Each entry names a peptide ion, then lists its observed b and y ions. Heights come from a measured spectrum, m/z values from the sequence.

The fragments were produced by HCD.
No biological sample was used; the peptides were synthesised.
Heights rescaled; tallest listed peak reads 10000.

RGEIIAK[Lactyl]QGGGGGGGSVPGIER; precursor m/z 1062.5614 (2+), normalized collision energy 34
175.119 | 10000 (y(1)),
304.162 | 2167 (y(2)),
343.172 | 2568 (b(3)),
571.320 | 6382 (y(5)),
598.823 | 1076 (b(12)^2),
840.494 | 1171 (b(7)),
1042.528 | 1887 (y(12)),
1156.571 | 2942 (y(14)),
1454.735 | 2137 (b(16)),
1484.745 | 2859 (y(16)),
1553.803 | 6646 (b(17)),
1555.782 | 3694 (y(17)),
1781.950 | 1621 (y(19)),
1950.004 | 1414 (b(21))

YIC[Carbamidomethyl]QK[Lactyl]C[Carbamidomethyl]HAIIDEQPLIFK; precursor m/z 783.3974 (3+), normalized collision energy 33
147.113 | 4985 (y(1)),
277.155 | 7129 (b(2)),
294.181 | 10000 (y(2)),
407.265 | 4603 (y(3)),
617.402 | 8921 (y(5)),
874.503 | 1854 (y(7)),
989.530 | 4831 (y(8)),
1102.614 | 4528 (y(9)),
1215.698 | 2804 (y(10)),
1286.735 | 2639 (y(11)),
1423.794 | 1236 (y(12))

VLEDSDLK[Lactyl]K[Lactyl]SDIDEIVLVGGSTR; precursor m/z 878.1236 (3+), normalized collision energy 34
175.119 | 3318 (y(1)),
213.160 | 3271 (b(2)),
276.167 | 402 (y(2)),
342.202 | 547 (b(3)),
420.220 | 2534 (y(4)),
457.229 | 694 (b(4)),
477.242 | 10000 (y(5)),
576.310 | 6929 (y(6)),
586.806 | 505 (b(9)^2),
659.288 | 1327 (b(6)),
689.394 | 6582 (y(7)),
744.377 | 609 (b(12)^2),
772.372 | 1290 (b(7)),
788.462 | 6602 (y(8)),
901.547 | 1597 (y(9)),
972.488 | 2035 (b(8)),
1030.589 | 869 (y(10)),
1145.616 | 2418 (y(11)),
1172.604 | 1161 (b(9)),
1258.700 | 1603 (y(12)),
1374.663 | 804 (b(11)),
1460.759 | 984 (y(14)),
1487.748 | 373 (b(12)),
1731.817 | 421 (b(14))

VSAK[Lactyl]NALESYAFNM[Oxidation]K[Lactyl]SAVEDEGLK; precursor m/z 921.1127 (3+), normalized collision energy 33
147.113 | 4407 (y(1)),
159.113 | 807 (y(3)^2),
187.108 | 1340 (b(2)),
258.145 | 1613 (b(3)),
260.197 | 1849 (y(2)),
317.218 | 4614 (y(3)),
378.716 | 573 (b(7)^2),
446.261 | 4070 (y(4)),
458.261 | 1470 (b(4)),
561.288 | 3198 (y(5)),
643.341 | 2443 (b(6)),
690.330 | 6431 (y(6)),
756.425 | 1609 (b(7)),
789.399 | 4004 (y(7)),
860.436 | 5747 (y(8)),
885.468 | 1014 (b(8)),
947.468 | 10000 (y(9)),
972.500 | 846 (b(9)),
1147.584 | 5664 (y(10)),
1408.662 | 846 (y(12))

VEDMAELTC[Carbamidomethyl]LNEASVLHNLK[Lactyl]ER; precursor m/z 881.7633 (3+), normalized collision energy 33
175.119 | 7344 (y(1)),
229.118 | 4507 (b(2)),
304.162 | 1469 (y(2)),
344.145 | 10000 (b(3)),
504.278 | 1942 (y(3)),
546.223 | 1289 (b(5)),
617.362 | 1871 (y(4)),
619.846 | 908 (y(10)^2),
731.405 | 4646 (y(5)),
868.464 | 7563 (y(6)),
981.548 | 7261 (y(7)),
1080.616 | 2296 (y(8)),
1167.648 | 5498 (y(9)),
1238.685 | 5010 (y(10)),
1367.728 | 3123 (y(11)),
1481.771 | 3608 (y(12)),
1594.855 | 932 (y(13))

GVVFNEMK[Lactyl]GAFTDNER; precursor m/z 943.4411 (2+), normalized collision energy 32
157.097 | 3181 (b(2)),
175.119 | 3379 (y(1)),
256.166 | 5059 (b(3)),
304.162 | 931 (y(2)),
403.234 | 402 (b(4)),
418.204 | 3230 (y(3)),
489.242 | 184 (b(8)^2),
517.277 | 221 (b(5)),
533.231 | 1338 (y(4)),
555.265 | 533 (y(9)^2),
620.785 | 117 (y(10)^2),
634.279 | 2822 (y(5)),
646.320 | 1003 (b(6)),
685.306 | 25 (y(11)^2),
742.328 | 567 (y(12)^2),
777.360 | 262 (b(7)),
781.348 | 2703 (y(6)),
852.385 | 2217 (y(7)),
909.406 | 10000 (y(8)),
977.476 | 605 (b(8)),
1034.498 | 35 (b(9)),
1105.535 | 110 (b(10)),
1109.522 | 5249 (y(9)),
1240.563 | 3486 (y(10)),
1369.605 | 1564 (y(11)),
1483.648 | 2512 (y(12)),
1630.717 | 1149 (y(13))

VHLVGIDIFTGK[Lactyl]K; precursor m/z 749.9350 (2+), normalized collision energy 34
147.113 | 900 (y(1)),
237.135 | 10000 (b(2)),
347.229 | 760 (y(2)),
350.219 | 7432 (b(3)),
404.250 | 1250 (y(3)),
449.287 | 688 (b(4)),
505.298 | 2028 (y(4)),
506.309 | 881 (b(5)),
619.393 | 320 (b(6)),
652.366 | 1750 (y(5)),
700.401 | 740 (y(12)^2),
734.420 | 377 (b(7)),
765.451 | 1181 (y(6)),
880.477 | 969 (y(7)),
993.562 | 417 (y(8)),
994.572 | 523 (b(9)),
1050.583 | 3074 (y(9)),
1149.651 | 3564 (y(10)),
1262.735 | 3494 (y(11))

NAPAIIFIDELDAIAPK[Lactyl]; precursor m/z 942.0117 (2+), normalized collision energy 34
186.087 | 4111 (b(2)),
283.140 | 6196 (b(3)),
354.177 | 6147 (b(4)),
467.261 | 5112 (b(5)),
580.345 | 1748 (b(6)),
928.499 | 2756 (y(8)),
1043.526 | 5366 (y(9)),
1156.610 | 6079 (y(10)),
1303.678 | 10000 (y(11)),
1416.762 | 5220 (y(12)),
1529.846 | 1544 (y(13))

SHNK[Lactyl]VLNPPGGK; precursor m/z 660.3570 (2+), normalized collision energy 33
147.113 | 2006 (y(1)),
204.134 | 554 (y(2)),
225.098 | 8101 (b(2)),
261.156 | 813 (y(3)),
339.141 | 1948 (b(3)),
358.208 | 3206 (y(4)),
455.261 | 10000 (y(5)),
530.283 | 784 (b(9)^2),
539.257 | 2357 (b(4)),
569.304 | 966 (y(6)),
638.326 | 1035 (b(5)),
682.388 | 880 (y(7)),
751.410 | 1025 (b(6)),
781.457 | 1241 (y(8)),
865.453 | 638 (b(7))

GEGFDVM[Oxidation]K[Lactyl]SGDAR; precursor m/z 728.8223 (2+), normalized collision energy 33
175.119 | 8418 (y(1)),
187.071 | 2900 (b(2)),
244.093 | 10000 (b(3)),
246.156 | 7729 (y(2)),
391.161 | 1541 (b(4)),
418.204 | 2225 (y(4)),
426.698 | 2200 (y(7)^2),
505.237 | 3296 (y(5)),
705.353 | 3740 (y(6)),
852.388 | 6201 (y(7)),
951.456 | 2725 (y(8)),
1066.483 | 4854 (y(9)),
1213.552 | 3152 (y(10))

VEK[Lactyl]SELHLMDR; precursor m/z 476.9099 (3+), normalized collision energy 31
175.119 | 5464 (y(1)),
229.118 | 4338 (b(2)),
290.146 | 1359 (y(2)),
336.168 | 3652 (y(5)^2),
392.710 | 2219 (y(6)^2),
421.186 | 5557 (y(3)),
429.234 | 1024 (b(3)),
448.230 | 1572 (b(7)^2),
457.232 | 969 (y(7)^2),
500.748 | 7017 (y(8)^2),
516.266 | 77 (b(4)),
534.270 | 8438 (y(4)),
600.806 | 10000 (y(9)^2),
645.309 | 145 (b(5)),
665.327 | 4321 (y(10)^2),
671.329 | 6626 (y(5)),
758.393 | 72 (b(6)),
784.413 | 2703 (y(6)),
895.452 | 160 (b(7)),
913.456 | 1896 (y(7)),
1000.488 | 4548 (y(8)),
1200.604 | 72 (y(9))